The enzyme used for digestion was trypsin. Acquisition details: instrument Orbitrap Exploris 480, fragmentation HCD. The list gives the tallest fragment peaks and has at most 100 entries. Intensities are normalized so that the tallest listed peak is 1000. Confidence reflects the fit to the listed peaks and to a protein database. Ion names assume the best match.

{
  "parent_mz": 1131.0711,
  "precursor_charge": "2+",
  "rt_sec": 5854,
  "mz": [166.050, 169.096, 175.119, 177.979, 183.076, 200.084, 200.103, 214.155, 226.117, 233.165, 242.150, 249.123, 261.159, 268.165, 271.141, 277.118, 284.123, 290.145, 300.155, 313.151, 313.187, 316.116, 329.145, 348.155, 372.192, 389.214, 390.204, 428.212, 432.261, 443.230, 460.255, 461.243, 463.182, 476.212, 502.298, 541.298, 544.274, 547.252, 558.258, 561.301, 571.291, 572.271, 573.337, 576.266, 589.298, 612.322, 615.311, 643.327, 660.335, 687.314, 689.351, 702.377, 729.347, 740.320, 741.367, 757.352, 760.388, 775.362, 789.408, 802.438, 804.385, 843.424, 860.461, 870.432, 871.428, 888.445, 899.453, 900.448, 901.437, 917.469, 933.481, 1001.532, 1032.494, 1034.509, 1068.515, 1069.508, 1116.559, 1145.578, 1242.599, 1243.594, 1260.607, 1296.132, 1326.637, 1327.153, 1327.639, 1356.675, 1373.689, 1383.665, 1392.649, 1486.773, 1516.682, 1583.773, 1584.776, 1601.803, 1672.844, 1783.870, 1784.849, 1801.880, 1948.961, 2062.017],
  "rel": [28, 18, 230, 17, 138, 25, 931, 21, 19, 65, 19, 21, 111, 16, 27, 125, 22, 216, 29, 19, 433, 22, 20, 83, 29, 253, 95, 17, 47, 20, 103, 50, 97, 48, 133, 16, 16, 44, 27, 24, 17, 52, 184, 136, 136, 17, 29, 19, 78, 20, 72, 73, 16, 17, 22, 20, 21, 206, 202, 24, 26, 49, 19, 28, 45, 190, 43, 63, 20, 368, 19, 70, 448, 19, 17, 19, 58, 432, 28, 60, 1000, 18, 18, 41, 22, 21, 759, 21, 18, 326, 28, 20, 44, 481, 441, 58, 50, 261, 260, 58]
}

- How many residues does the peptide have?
  Number of residues: 20.

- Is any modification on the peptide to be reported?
  No modification to report.

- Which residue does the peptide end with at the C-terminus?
  R (arginine).

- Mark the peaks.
  m/z 175.119: y(1)
m/z 183.076: b(2)-NH3
m/z 200.103: b(2)
m/z 214.155: int. QI-CO
m/z 233.165: int. IF-CO
m/z 242.150: int. QI
m/z 249.123: int. FE-CO
m/z 261.159: int. IF
m/z 277.118: int. FE
m/z 290.145: y(2)
m/z 300.155: int. ADL
m/z 313.187: b(3)
m/z 316.116: int. EAD
m/z 348.155: int. FEA
m/z 372.192: int. IFE-H2O
m/z 389.214: y(3)
m/z 390.204: int. IFE
m/z 432.261: a(4)
m/z 443.230: b(4)-NH3
m/z 460.255: b(4)
m/z 463.182: int. FEAD
m/z 502.298: y(4)
m/z 561.301: a(5)
m/z 571.291: b(5)-H2O
m/z 572.271: b(5)-NH3
m/z 573.337: y(5)
m/z 589.298: b(5)
m/z 660.335: b(6)
m/z 702.377: y(6)
m/z 757.352: b(7)-H2O
m/z 775.362: b(7)
m/z 789.408: y(7)
m/z 870.432: b(8)-H2O
m/z 888.445: b(8)
m/z 899.453: y(8)-H2O
m/z 900.448: y(8)-NH3
m/z 901.437: y(16)^2
m/z 917.469: y(8)
m/z 1001.532: b(9)
m/z 1032.494: y(9)
m/z 1116.559: b(10)
m/z 1145.578: y(10)
m/z 1242.599: y(11)-H2O
m/z 1260.607: y(11)
m/z 1327.639: b(12)-NH3
m/z 1356.675: y(12)-NH3
m/z 1373.689: y(12)
m/z 1486.773: y(13)
m/z 1584.776: y(14)-NH3
m/z 1601.803: y(14)
m/z 1672.844: y(15)
m/z 1783.870: y(16)-H2O
m/z 1784.849: y(16)-NH3
m/z 1801.880: y(16)
m/z 1948.961: y(17)
m/z 2062.017: y(18)

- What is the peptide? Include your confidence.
  AQIFEADLLDLDQSEALVDR, almost certain

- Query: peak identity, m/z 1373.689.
  That's y(12) at m/z 1373.689, in other words the last 12 residues (LDLDQSEALVDR), charge 1+.

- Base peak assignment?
  That peak, m/z 1260.607, is y(11): the last 11 residues (DLDQSEALVDR), charge 1+.

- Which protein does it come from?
  Short-chain dehydrogenase/reductase SDR (Pden_2311, A1B4F8), residues 52 to 71.

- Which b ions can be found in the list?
  b2, b3, b4, b5, b6, b7, b8, b9 and b10.